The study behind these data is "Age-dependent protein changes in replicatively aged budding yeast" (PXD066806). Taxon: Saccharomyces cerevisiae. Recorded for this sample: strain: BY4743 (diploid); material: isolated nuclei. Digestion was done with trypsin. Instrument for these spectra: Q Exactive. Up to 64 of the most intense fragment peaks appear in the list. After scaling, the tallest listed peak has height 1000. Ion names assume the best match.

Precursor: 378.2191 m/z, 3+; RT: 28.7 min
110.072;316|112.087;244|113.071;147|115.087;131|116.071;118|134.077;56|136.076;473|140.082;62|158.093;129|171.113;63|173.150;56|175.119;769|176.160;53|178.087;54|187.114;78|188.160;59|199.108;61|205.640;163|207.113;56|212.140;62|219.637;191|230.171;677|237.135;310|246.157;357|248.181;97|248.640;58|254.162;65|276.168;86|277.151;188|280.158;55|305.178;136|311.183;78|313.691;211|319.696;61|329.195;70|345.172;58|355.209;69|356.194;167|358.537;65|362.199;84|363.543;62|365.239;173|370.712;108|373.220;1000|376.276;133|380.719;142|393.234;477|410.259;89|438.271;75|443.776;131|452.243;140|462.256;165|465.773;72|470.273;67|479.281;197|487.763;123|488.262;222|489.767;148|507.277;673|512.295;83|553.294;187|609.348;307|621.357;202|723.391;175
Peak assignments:
y_3+ 373.220
y_1+ 175.119
whole tag 230.171
b_2+ 507.277
b_1+ 393.234
imm(Y) 136.076
y_5-NH3+ 609.348
imm(R-NH3) 112.087
y_5++ 313.691
a_2+ 479.281
y_6-NH3+ 723.391
a_1+ 365.239
y_3-NH3+ 356.194
b_4++ 380.719
y_5-NH3++ 305.178
y_1-NH3+ 158.093
y_6++ 370.712
y_2+ 276.168
y_6-NH3++ 362.199
y_4-NH3+ 512.295
y_3++ 187.114
y_3-H2O+ 355.209
internal PR 254.162
internal PT-CO 171.113
internal PT 199.108
Potential peptides: {"[TMT6plex]-YNPRPTR": "very strong"}
Modifications: a TMT 6/10/11-plex tag on the N-terminus; Elemental formula: C47[13C]4H82N15[15N]O13; Matched intensity: 58%; Bond coverage: 5 of 6; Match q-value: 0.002; Protein: Pyruvate kinase 1 (CDC19, P00549); Position in protein: 306-312; Measured neutral mass: 1131.635 Da; Peptide ends: one end was not made by the enzyme; Residues whose order the peaks leave open: P3-R4